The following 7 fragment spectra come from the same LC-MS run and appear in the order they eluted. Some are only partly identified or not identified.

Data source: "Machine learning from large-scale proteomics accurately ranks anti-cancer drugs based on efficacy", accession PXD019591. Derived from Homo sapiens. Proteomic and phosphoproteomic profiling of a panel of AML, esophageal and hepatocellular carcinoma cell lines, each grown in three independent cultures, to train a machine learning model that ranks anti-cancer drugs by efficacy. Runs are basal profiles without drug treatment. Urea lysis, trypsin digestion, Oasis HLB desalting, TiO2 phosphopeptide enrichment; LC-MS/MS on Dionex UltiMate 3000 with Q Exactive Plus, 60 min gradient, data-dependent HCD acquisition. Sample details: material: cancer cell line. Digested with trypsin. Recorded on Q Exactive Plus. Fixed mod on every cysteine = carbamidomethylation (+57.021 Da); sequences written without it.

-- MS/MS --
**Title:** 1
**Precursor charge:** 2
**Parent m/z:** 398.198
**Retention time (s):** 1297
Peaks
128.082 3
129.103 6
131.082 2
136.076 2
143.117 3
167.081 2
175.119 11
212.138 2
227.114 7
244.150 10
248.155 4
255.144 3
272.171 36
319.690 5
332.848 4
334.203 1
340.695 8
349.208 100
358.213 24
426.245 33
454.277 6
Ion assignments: no ion series assigned
First choice: not identified
Observed mass: 794.381 Da

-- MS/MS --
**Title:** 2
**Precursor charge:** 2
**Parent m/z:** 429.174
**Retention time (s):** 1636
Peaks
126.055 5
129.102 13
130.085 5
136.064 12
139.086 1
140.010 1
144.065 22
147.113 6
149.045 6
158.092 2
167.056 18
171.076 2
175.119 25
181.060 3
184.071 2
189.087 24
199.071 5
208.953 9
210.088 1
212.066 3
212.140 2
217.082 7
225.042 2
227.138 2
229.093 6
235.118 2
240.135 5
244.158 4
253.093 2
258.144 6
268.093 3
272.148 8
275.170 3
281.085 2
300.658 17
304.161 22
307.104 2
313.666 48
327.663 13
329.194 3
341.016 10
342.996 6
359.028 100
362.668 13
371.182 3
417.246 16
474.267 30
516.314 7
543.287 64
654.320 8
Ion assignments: 158.092 y1-NH3; 175.119 y1; 189.087 a2; 199.071 b2-H2O; 217.082 b2; 272.148 y5-H3PO4(2+); 304.161 y2; 417.246 y3; 474.267 y4; 543.287 y5-H3PO4
First choice: DTS[Phospho]GLER (90%)
Calculated mass: 856.3328 Da
Source protein: Pinin (PNN, Q9H307)
Location: 656-662
Observed mass: 856.333 Da

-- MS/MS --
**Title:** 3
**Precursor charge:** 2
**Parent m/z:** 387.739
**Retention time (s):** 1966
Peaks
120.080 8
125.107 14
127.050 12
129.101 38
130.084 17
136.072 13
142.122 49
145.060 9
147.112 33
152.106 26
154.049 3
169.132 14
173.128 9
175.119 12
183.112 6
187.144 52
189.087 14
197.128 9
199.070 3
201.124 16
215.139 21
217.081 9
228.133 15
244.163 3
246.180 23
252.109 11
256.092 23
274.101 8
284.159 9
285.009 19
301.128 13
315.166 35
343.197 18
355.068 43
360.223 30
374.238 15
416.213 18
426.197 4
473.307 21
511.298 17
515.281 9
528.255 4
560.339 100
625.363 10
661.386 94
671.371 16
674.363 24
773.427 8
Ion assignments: 129.101 y1-H2O; 130.084 y1-NH3; 147.112 y1; 173.128 int(SL-CO); 183.112 int(SL-H2O); 187.144 a2; 189.087 int(TS); 197.128 b2-H2O; 201.124 int(SL); 215.139 b2; 228.133 int(LN); 246.180 y2; 284.159 b3-H2O; 315.166 int(SLN); 343.197 y3-NH3; 360.223 y3; 416.213 int(TSLN); 473.307 y4; 560.339 y5; 661.386 y6
First choice: LTSLNVK (98%)
Calculated mass: 773.4647 Da
Observed mass: 773.463 Da

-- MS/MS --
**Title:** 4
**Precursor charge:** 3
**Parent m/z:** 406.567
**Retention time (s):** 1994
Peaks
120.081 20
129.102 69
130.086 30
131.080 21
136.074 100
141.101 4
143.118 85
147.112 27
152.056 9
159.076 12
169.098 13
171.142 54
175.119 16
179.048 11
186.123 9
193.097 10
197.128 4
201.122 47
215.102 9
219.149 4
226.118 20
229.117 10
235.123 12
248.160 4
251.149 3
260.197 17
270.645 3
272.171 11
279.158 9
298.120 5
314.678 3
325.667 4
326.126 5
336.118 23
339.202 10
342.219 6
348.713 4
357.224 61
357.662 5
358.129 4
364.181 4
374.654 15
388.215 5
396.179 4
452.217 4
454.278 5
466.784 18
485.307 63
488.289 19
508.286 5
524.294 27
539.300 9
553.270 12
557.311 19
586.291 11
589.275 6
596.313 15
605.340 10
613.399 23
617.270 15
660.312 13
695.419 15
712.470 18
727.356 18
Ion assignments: 129.102 y1-H2O; 130.086 y1-NH3; 136.074 imm Y; 143.118 a2; 147.112 y1; 260.197 y2; 336.118 int(DGY); 339.202 int(PQI); 466.784 y8(2+); 485.307 y4; 488.289 int(YVKP); 524.294 y9(2+); 613.399 y5; 712.470 y6
First choice: AVDGYVKPQIK (98%)
Calculated mass: 1216.6816 Da
Observed mass: 1216.679 Da

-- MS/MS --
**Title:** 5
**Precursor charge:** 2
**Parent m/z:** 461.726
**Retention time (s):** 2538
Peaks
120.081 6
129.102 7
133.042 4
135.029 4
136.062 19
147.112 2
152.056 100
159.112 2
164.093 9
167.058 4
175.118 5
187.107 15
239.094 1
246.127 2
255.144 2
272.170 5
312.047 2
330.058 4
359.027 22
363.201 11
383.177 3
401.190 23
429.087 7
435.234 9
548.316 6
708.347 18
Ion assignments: 133.042 imm C(cam); 175.118 y1; 187.107 a2; 255.144 y2-NH3; 272.170 y2; 435.234 y3; 548.316 y4; 708.347 y5
First choice: DVCLYPR (95%)
Calculated mass: 921.4378 Da
Source protein: Asparagine--tRNA ligase, cytoplasmic (NARS1, O43776)
Location: 535-541
Observed mass: 921.437 Da

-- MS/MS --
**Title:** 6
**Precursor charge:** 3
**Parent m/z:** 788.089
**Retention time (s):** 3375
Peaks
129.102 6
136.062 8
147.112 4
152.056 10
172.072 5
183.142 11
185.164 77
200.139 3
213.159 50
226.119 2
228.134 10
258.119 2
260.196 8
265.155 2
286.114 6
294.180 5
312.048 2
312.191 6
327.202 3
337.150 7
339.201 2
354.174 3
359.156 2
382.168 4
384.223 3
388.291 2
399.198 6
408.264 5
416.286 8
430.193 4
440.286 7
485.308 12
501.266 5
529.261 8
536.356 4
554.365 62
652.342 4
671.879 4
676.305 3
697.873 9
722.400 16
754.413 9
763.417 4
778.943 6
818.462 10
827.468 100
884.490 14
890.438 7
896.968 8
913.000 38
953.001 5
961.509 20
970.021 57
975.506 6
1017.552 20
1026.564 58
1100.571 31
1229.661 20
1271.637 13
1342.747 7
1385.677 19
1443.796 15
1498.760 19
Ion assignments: no ion series assigned
First choice: no reliable match
Observed mass: 2361.245 Da

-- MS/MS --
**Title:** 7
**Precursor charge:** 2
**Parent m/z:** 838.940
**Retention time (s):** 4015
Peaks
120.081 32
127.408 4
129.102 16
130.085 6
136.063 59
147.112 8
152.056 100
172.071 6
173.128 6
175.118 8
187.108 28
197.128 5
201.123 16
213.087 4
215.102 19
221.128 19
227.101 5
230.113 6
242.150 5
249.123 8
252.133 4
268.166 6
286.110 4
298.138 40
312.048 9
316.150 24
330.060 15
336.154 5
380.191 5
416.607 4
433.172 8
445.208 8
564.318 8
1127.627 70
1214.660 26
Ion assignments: 120.081 imm F; 129.102 y1-H2O; 130.085 y1-NH3; 147.112 y1; 173.128 int(VT-CO); 187.108 a2; 201.123 int(VT); 215.102 b2; 221.128 int(TF-CO); 249.123 int(TF); 298.138 b3-H2O; 316.150 b3; 336.154 int(TFS); 445.208 b4-H2O; 564.318 y10(2+); 1127.627 y10; 1214.660 y11
First choice: DVTFSPATIENELIK (90%)
Calculated mass: 1675.8669 Da
Source protein: Mesencephalic astrocyte-derived neurotrophic factor (MANF, P55145)
Location: 48-62
Observed mass: 1675.865 Da